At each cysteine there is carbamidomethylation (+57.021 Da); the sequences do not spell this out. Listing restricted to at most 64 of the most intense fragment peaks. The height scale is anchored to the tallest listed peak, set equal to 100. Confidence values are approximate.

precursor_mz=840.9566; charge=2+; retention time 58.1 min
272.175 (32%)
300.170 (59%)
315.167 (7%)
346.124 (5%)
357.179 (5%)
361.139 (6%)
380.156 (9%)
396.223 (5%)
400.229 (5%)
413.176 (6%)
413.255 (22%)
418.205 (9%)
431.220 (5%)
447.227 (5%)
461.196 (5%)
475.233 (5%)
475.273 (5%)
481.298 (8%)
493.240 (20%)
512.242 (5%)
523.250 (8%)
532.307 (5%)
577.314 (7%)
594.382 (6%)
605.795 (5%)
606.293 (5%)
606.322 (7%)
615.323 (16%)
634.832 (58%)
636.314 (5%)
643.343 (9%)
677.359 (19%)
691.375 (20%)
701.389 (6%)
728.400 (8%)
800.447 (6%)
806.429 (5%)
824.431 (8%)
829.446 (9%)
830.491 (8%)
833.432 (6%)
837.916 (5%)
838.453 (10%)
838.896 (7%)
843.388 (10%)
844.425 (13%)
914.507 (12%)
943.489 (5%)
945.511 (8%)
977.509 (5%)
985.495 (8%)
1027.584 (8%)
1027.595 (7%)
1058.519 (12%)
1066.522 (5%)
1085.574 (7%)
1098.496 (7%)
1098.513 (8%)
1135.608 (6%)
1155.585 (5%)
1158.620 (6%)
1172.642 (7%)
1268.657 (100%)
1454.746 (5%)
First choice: WLIPLDNTISQQPR, 0.99
Molecular formula: C76H121N21O22
Matched intensity: 49%
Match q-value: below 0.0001
Measured neutral mass: 1679.899 Da
Residues whose order the peaks leave open: W1-L2, P4-L5, S10-Q11, P13-R14
Fragment matches:
| m/z | ion |
|---|---|
| 272.175 | y(2) |
| 300.170 | b(2) |
| 400.229 | y(3) |
| 413.255 | b(3) |
| 615.323 | y(5) |
| 634.832 | y(11)(2+) |
| 691.375 | y(12)(2+) |
| 728.400 | y(6) |
| 829.446 | y(7) |
| 943.489 | y(8) |
| 1058.519 | y(9) |
| 1135.608 | b(10)-H2O |
| 1268.657 | y(11) |

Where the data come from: Origin (species): Arabidopsis thaliana. Conditions of this sample: extract: IgG bead affinity purification, in-gel tryptic digest. The proteins had been digested by trypsin. Instrument: maXis.